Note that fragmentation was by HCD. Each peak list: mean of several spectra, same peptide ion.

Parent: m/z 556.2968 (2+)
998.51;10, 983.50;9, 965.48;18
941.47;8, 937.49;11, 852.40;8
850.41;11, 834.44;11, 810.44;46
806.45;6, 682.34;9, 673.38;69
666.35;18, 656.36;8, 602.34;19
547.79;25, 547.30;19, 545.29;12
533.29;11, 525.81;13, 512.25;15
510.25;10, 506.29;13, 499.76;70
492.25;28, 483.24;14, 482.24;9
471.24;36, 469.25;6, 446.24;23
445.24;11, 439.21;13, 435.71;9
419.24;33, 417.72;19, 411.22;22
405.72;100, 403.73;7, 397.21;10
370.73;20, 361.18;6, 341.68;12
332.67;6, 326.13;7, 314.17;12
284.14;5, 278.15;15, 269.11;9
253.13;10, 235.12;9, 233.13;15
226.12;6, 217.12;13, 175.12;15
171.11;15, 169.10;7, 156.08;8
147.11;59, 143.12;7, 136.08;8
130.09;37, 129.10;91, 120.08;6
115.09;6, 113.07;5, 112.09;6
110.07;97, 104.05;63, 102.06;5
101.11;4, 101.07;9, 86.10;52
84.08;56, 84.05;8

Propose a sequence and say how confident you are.
LGMHARPAMK
Probability: 99%

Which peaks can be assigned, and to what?
y1 (147.11) | y2 (278.15) | y4 (446.24) | y5 (602.34) | y6 (673.38) | y7 (810.44) | y7 2+ (405.72) | y8 (941.47) | y8 2+ (471.24) | y9 (998.51) | y9 2+ (499.76) | b2 (171.11) | b4 (439.21) | b5 (510.25) | b6 (666.35) | b8 (834.44) | b8 2+ (417.72) | b9 (965.48) | b9 2+ (483.24) | y1-H2O (129.10) | y1-NH3 (130.09) | y6-NH3 (656.36) | y7-NH3 2+ (397.21) | b3-H2O (284.14) | a2 (143.12) | a4 (411.22) | a8 (806.45) | a9 (937.49) | precursor-H2O 2+ (547.30) | precursor-NH3 2+ (547.79) | PA internal (169.10) | MH internal (269.11) | GMH internal (326.13) | imm(K-NH3) (84.08) | imm(L/I) (86.10) | imm(K) (101.11) | imm(M) (104.05) | imm(H) (110.07) | imm(R-NH3) (112.09)

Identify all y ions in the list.
y1, y2, y4, y5, y6, y7, y8 and y9.

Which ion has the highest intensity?
Peak m/z 405.72 -> y7 2+: the last 7 residues (HARPAMK), charge 2+.